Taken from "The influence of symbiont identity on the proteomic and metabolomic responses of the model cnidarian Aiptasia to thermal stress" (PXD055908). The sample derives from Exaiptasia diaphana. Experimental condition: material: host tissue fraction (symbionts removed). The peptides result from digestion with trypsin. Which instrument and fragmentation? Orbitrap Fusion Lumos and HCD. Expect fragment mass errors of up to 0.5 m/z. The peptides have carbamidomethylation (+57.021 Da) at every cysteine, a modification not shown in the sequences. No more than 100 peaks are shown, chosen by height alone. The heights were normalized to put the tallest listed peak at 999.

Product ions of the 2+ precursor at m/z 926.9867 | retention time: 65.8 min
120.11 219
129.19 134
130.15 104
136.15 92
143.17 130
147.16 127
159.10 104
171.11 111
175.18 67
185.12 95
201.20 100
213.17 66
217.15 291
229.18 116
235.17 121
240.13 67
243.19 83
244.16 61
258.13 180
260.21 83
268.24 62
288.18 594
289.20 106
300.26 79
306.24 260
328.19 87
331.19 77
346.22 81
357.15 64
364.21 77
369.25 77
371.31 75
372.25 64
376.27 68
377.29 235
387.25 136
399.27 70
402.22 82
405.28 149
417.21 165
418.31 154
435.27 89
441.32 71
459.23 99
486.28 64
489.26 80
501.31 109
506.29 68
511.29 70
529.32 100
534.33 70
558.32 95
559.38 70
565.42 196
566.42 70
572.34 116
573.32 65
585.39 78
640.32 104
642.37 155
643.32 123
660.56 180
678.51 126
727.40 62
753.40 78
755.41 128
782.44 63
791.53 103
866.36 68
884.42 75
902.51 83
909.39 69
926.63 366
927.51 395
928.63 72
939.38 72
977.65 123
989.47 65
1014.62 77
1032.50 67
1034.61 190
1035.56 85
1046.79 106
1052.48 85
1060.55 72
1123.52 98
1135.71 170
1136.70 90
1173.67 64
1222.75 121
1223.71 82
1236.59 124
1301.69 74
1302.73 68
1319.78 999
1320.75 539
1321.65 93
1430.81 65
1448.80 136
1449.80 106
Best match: FSAVEPSTGGELIFSALK
Probability: 99%
Mods: none
Calculated monoisotopic mass: 1851.9618 Da
Error: -1.6 ppm
Backbone bonds with an ion: 15 of 17
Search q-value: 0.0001
Organism: Exaiptasia diaphana
Neutral mass: 1851.959 Da
Explained peaks:
- 129.19: y1-H2O+
- 147.16: y1+
- 217.15: b2-H2O+
- 235.17: b2+
- 243.19: y2-NH3+
- 260.21: y2+
- 288.18: b3-H2O+
- 306.24: b3+
- 331.19: y3+
- 377.29: a4+
- 387.25: b4-H2O+
- 405.28: b4+
- 418.31: y4+
- 489.26: y9++
- 506.29: a5+
- 534.33: b5+
- 565.42: y5+
- 566.42: y5+ isotope
- 660.56: y13++ or y6-H2O+
- 678.51: y6+
- 791.53: y7+
- 977.65: y9+
- 1034.61: y10+
- 1035.56: y10+ isotope
- 1135.71: y11+
- 1136.70: y11+ isotope
- 1222.75: y12+
- 1223.71: y12+ isotope
- 1301.69: y13-H2O+
- 1319.78: y13+
- 1320.75: y13+ isotope
- 1430.81: y14-H2O+
- 1448.80: y14+
- 1449.80: y14+ isotope